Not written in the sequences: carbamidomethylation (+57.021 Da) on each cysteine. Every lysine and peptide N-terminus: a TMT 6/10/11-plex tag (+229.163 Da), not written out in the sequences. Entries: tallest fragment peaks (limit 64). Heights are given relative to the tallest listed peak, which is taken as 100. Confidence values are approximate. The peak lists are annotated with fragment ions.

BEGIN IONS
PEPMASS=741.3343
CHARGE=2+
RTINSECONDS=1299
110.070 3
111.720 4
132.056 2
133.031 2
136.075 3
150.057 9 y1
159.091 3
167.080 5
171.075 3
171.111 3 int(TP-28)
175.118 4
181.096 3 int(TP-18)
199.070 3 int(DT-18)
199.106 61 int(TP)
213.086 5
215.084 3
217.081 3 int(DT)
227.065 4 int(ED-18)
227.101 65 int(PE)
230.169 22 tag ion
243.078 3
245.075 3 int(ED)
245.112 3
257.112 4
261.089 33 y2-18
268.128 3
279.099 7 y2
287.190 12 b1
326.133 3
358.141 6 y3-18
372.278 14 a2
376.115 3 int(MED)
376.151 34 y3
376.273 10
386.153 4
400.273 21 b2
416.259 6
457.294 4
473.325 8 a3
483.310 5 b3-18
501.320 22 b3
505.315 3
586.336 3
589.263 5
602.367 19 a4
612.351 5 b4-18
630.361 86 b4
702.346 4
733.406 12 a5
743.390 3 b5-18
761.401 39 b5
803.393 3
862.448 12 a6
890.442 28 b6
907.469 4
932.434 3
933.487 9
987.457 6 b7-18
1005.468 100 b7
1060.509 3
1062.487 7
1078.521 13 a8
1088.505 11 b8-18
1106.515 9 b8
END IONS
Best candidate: GLTEMEDTPEM
Confidence: 99%
Close rivals: none in contention
Mods: only the fixed ones | Elemental formula: C58[13C]4H101N12[15N]O24S2 | Monoisotopic mass: 1480.6628 Da | Bond coverage: 10 of 10 | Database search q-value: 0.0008 | Specificity: one end was not made by the enzyme

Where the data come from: Protein digestion was performed with trypsin. Precursor fragmentation: HCD.